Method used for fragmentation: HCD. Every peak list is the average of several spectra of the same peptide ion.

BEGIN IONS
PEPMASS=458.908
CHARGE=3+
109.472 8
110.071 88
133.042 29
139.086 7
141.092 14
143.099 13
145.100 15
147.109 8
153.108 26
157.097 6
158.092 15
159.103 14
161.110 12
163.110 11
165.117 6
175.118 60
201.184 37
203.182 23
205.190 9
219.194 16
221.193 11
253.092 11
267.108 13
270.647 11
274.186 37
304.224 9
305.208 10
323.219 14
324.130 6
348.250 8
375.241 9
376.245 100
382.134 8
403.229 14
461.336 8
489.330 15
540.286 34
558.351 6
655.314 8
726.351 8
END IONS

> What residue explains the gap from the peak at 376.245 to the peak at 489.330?
Peak-to-peak difference 113.085; matches leucine or isoleucine (L/I), residue mass 113.084.

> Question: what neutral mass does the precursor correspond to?
The expression (m/z − 1.00728) × 3 evaluates to 1373.702 Da.

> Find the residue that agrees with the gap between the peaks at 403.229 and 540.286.
The separation is 137.057, consistent with histidine (H) at residue mass 137.059.

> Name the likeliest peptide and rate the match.
(+304.21)-ALC(+57.02)ADHEVR, probability 99%

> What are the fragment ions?
110.071 imm(H)
133.042 imm(C(cam))
158.092 y1-NH3
175.118 y1
253.092 int DH
267.108 int HE
270.647 y4++
274.186 y2
305.208 whole tag
324.130 int ADH
348.250 a1
376.245 b1
382.134 int DHE
403.229 y3
461.336 a2
489.330 b2
540.286 y4
655.314 y5
726.351 y6

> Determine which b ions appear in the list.
b1 and b2.

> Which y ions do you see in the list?
y1, y2, y3, y4, y5 and y6.